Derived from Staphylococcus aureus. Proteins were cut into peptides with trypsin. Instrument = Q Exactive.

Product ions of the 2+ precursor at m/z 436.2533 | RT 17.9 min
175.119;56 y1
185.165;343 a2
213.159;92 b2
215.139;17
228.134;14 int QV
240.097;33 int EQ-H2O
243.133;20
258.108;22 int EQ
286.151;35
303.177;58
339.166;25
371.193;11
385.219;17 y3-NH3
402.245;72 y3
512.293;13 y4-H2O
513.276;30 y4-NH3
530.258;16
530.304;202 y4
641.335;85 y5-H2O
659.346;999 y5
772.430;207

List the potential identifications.
IVEQQVR
P(correct): 95%
Alternative assignments: none in contention

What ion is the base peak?
Peak m/z 659.346 -> y5: the last 5 residues (EQQVR), charge 1+.

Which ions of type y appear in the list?
y1, y3, y4 and y5.

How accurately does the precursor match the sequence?
The calculated m/z is 436.2534, so the error is -0.3 ppm.